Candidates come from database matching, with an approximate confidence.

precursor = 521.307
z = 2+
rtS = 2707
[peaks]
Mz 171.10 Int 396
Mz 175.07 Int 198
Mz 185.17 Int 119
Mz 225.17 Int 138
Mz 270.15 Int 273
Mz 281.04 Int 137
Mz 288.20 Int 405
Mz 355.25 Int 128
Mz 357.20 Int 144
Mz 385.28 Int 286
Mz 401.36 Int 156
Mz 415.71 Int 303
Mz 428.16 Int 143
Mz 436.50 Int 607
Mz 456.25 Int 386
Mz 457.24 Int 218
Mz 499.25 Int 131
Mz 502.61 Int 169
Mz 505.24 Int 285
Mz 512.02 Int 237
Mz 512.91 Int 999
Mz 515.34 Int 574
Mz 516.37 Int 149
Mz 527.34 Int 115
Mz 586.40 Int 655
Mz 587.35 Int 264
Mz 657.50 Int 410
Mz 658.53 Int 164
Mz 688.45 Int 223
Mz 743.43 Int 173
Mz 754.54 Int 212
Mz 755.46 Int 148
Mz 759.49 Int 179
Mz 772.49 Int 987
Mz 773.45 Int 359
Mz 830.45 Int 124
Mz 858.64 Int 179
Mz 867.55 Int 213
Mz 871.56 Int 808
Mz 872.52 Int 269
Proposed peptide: VAVN[Deamidated]AANLLR
ID confidence: 0.99
Modified residues: deamidation on N4; Bonds covered: 8 of 9; From protein: Large ribosomal subunit protein uL13 (rplM, U1G9I8); Taxon: Cutibacterium granulosum; Observed mass: 1040.599 Da; Order not shown by the fragments: V1-A2
Assignments:
772.49: y(7)
871.56: y(8)
586.40: y(5)
436.50: y(8) 2+
515.34: y(4)
657.50: y(6)
288.20: y(2)
171.10: b(2)
456.25: b(5)
773.45: y(7) M+1
385.28: b(4)
270.15: b(3)
872.52: y(8) M+1
587.35: y(5) M+1
867.55: b(9)
754.54: b(8)
175.07: y(1)
658.53: y(6) M+1
401.36: y(3)
516.37: y(4) M+1
357.20: a(4)
527.34: b(6)

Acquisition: Sample source (organism): Cutibacterium granulosum DSM 20700. Digestion protease: trypsin. Instrument and fragmentation method: Orbitrap Fusion Lumos, CID. Expect fragment mass errors of up to 0.5 m/z.